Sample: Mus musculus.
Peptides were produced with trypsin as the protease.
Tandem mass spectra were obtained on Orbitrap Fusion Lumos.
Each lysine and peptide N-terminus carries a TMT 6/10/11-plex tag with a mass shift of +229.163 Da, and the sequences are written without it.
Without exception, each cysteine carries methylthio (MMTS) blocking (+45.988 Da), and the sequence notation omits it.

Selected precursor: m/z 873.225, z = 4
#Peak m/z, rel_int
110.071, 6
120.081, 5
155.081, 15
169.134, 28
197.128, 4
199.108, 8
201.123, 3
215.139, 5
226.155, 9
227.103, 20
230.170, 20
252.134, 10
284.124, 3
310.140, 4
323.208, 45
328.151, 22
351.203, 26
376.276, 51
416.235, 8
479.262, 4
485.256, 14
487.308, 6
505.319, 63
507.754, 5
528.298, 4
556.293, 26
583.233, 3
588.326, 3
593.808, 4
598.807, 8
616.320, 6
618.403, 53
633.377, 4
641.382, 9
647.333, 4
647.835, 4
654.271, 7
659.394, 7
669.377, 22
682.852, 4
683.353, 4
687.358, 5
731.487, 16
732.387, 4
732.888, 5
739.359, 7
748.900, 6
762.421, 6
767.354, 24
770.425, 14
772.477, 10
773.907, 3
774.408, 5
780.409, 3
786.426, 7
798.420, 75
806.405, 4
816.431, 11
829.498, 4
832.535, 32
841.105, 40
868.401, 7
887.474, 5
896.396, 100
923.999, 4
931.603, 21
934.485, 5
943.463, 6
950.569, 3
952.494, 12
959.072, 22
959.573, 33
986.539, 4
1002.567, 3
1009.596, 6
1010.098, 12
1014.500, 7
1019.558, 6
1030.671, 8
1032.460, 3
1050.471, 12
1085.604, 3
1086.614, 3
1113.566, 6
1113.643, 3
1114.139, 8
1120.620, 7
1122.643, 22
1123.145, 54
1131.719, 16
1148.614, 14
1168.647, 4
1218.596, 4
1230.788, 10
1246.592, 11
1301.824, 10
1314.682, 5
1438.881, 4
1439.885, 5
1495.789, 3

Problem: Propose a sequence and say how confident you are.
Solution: GES[Phospho]ALEPGPVPETPAGGPVHAVTVVTLLEK, 0.99

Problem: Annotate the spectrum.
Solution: 376.276 is y1, 505.319 is y2, 618.403 is y3, 731.487 is y4, 832.535 is y5, 931.603 is y6, 1030.671 is y7, 1131.719 is y8, 1230.788 is y9, 1301.824 is y10, 1438.881 is y11, 959.072 is y17²⁺, 1009.596 is y18²⁺, 1122.643 is y20²⁺, 416.235 is b2, 583.233 is b3, 654.271 is b4, 767.354 is b5, 896.396 is b6, 1050.471 is b8, 1246.592 is b10, 487.308 is y2-H2O, 1113.643 is y20-H2O²⁺, 1114.139 is y20-NH3²⁺, 485.256 is b3-H3PO4, 556.293 is b4-H3PO4, 669.377 is b5-H3PO4, 798.420 is b6-H3PO4, 952.494 is b8-H3PO4, 1032.460 is b8-H2O, 1148.614 is b10-H3PO4, 739.359 is a5, 868.401 is a6, 1218.596 is a10, 155.081 is int. PG, 169.134 is int. PV-CO, 197.128 is int. PV, 199.108 is int. TP, 201.123 is int. VT, 215.139 is int. TL, 227.103 is int. EP, 252.134 is int. PGP, 284.124 is int. EPG, 310.140 is int. PET-H2O, 328.151 is int. PET, 351.203 is int. PGPV, 479.262 is int. PAGGPV, 110.071 is immonium H, 230.170 is intact tag, 959.573 is y17²⁺+i, 1010.098 is y18²⁺+i, 1123.145 is y20²⁺+i, 1439.885 is y11+i

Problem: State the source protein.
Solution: Caveolae-associated protein 3 (Cavin3, Q91VJ2), residues 2 to 31.

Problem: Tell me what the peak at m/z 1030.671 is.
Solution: m/z 1030.671 is y7: the last 7 residues (VVTLLEK), charge 1+.

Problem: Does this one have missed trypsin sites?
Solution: Zero missed sites.

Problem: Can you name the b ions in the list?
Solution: b2, b3, b4, b5, b6, b8 and b10.